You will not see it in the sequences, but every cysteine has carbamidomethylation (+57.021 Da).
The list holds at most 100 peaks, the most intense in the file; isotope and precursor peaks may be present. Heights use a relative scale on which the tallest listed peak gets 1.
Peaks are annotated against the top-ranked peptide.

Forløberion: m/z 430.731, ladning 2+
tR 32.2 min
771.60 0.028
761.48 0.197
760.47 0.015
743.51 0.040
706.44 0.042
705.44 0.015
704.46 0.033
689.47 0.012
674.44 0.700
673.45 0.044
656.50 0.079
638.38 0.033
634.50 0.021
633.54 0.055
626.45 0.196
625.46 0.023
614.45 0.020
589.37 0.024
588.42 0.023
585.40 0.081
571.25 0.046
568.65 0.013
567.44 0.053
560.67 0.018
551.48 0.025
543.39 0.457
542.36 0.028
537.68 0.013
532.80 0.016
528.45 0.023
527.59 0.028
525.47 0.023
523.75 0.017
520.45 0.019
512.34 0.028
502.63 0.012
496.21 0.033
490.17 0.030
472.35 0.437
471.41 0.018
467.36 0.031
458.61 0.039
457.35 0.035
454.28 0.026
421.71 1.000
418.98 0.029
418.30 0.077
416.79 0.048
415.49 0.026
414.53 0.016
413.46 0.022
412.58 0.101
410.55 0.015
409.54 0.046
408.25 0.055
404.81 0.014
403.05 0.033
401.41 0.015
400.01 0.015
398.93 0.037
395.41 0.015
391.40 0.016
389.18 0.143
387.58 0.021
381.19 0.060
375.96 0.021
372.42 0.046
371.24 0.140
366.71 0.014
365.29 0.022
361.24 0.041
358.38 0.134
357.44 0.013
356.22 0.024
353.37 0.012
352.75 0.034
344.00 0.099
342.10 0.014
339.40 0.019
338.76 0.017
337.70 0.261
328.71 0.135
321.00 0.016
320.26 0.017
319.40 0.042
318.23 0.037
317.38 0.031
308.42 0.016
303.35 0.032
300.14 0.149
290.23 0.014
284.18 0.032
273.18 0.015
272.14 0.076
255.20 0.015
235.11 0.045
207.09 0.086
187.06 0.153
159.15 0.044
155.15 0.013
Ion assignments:
y3 371.24
y4 472.35
y5 543.39
y6 674.44
y6 2+ 337.70
y7 761.48
b2 187.06
b3 318.23
b4 389.18
b5 490.17
b6 589.37
y4-H2O 454.28
y6-H2O 2+ 328.71
y7-H2O 743.51
b3-H2O 300.14
b6-H2O 571.25
a2 159.15
prec-H2O 2+ 421.71
y3 iso1 372.42
Proposed sequence: VSMATVSR[Label:13C(6)15N(4)]
Estimated confidence: very high
Modifications: a heavy SILAC label on R8
Formula: C28[13C]6H63N7[15N]4O12S
Theoretical neutral mass: 859.4461 Da
Explained intensity: 59%
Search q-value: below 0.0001
Protein: Catabolite control protein A (ccpA, P67655)
Location: 14-21
Organism: Staphylococcus aureus
Observed mass: 859.447 Da
Order not shown by the fragments: S7-R8

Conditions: Sample origin: Staphylococcus aureus subsp. aureus str. Newman. Proteolysis was carried out with trypsin. The data were collected using CID fragmentation. Fragment masses are of low resolution, good to about 0.5 m/z.